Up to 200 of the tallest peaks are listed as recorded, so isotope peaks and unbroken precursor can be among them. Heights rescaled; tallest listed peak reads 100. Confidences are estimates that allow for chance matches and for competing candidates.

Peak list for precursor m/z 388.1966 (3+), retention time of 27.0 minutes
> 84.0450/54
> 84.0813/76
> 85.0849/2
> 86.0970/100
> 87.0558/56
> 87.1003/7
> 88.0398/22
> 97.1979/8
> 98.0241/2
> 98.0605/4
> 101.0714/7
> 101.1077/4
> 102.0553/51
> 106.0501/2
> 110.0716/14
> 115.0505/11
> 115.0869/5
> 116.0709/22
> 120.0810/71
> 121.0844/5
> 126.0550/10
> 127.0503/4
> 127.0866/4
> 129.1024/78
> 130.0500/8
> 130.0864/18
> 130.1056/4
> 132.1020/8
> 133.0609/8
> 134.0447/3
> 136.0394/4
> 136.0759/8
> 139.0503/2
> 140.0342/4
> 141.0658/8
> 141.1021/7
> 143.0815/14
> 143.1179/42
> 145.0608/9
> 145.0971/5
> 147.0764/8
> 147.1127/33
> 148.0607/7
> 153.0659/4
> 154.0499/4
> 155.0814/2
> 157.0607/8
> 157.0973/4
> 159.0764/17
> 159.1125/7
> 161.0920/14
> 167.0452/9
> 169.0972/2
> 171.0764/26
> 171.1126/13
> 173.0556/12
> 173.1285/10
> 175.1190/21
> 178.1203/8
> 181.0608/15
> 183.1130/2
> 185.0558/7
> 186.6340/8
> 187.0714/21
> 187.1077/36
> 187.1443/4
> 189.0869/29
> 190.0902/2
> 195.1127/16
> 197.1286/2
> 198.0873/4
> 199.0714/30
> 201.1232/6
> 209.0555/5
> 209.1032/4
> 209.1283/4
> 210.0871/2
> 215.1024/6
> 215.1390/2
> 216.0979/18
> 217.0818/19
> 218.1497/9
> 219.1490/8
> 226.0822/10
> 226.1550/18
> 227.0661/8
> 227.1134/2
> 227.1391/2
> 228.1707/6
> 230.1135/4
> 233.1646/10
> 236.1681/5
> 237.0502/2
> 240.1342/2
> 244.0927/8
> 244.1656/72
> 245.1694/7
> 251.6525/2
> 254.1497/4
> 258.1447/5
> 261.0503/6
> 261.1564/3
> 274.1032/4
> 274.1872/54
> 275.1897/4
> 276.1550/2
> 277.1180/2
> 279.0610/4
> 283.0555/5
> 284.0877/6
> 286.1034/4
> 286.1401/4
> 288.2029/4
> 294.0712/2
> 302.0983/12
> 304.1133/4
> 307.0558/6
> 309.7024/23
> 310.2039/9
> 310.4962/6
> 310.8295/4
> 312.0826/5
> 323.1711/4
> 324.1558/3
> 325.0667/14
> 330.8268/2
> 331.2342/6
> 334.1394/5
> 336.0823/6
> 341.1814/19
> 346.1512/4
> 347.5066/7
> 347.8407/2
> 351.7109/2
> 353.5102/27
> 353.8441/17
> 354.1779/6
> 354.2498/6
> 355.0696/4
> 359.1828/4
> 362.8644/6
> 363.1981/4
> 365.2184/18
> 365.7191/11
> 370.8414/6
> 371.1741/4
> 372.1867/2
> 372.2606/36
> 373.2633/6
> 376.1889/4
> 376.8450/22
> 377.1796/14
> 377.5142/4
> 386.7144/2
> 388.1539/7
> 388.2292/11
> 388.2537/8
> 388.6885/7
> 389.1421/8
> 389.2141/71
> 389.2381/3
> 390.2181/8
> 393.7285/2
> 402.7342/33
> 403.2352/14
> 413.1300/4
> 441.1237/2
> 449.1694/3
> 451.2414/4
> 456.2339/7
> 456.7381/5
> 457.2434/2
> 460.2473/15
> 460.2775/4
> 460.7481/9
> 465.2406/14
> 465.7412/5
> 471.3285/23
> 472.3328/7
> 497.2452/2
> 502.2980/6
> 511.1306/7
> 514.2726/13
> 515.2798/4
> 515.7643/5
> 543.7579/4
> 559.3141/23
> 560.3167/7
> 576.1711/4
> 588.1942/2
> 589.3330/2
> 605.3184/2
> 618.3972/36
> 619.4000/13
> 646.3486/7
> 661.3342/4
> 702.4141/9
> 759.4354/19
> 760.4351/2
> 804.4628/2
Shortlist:
#1 NEDGEFVKPK (prob. 0.99)
Mods: none | Matched intensity: 41% | Backbone bonds with an ion: 7 of 9 | Protein match: Mesocentin (dig-1, Q09165) | Organism: Caenorhabditis elegans | Order not shown by the fragments: N1-E2, G4-E5
Ion assignments: 84.0450 imm(E-H2O) | 84.0813 imm(K-NH3) | 85.0849 imm(K-NH3) 13C | 87.0558 a1 | 88.0398 imm(D) | 101.1077 imm(K) | 102.0553 imm(E) | 120.0810 imm(F) | 121.0844 imm(F) 13C | 129.1024 y1-H2O | 130.0864 y1-NH3 | 130.1056 y1-H2O 13C | 147.1127 y1 | 178.1203 y3-NH3^2 | 186.6340 y3^2 | 216.0979 a2 | 226.0822 b2-H2O | 226.1550 y2-H2O | 227.0661 b2-NH3 | 227.1391 y2-NH3 | 236.1681 y4^2 | 244.0927 b2 | 244.1656 y2 | 245.1694 y2 13C | 284.0877 internal EDG-H2O | 302.0983 internal EDG | 309.7024 y5^2 | 310.2039 y5^2 13C | 334.1394 internal GEF | 354.2498 y3-H2O | 365.2184 y6-H2O^2 | 365.7191 y6-H2O^2 13C | 372.2606 y3 | 373.2633 y3 13C | 376.1889 internal EFV | 393.7285 y7-H2O^2 | 402.7342 y7^2 | 403.2352 y7^2 13C | 449.1694 internal DGEF | 451.2414 y8-H2O^2 | 460.2473 y8^2 | 460.7481 y8^2 13C | 471.3285 y4 | 472.3328 y4 13C | 515.7643 y9-H2O^2 | 618.3972 y5 | 619.4000 y5 13C | 804.4628 y7

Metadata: The sample derives from Caenorhabditis elegans. Digestion enzyme: trypsin. For these measurements the instrument was Q Exactive HF and fragmentation was done by HCD.